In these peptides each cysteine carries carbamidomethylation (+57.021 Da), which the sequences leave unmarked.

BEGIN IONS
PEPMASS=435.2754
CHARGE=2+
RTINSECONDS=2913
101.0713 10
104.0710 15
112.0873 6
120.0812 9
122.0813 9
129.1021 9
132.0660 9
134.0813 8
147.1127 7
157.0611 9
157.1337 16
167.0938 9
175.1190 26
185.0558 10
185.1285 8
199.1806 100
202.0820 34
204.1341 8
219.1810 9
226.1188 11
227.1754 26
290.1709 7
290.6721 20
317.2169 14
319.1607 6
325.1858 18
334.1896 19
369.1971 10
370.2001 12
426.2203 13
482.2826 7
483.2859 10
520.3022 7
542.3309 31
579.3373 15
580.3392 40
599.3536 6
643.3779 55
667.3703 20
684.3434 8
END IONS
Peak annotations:
mz,ion
101.07,immonium Q
129.10,y1-H2O
147.11,y1
199.18,a2
227.18,b2
317.22,y3
325.19,int. PQV
542.33,y5
643.38,y6
Peptide matches:
1. LITPQVAK, near certain
Mods: none; Molecular formula: C40H72N10O11; Monoisotopic mass: 868.5382 Da; Precursor error: -2.2 ppm; Matched intensity: 41%; Source protein: Protein PAT1 homolog 1 (PATL1, Q86TB9); Stretches of unproven order: P4-Q5, V6-A7

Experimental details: The sample is from Homo sapiens. Digestion: trypsin. Which instrument and fragmentation? Q Exactive HF and HCD.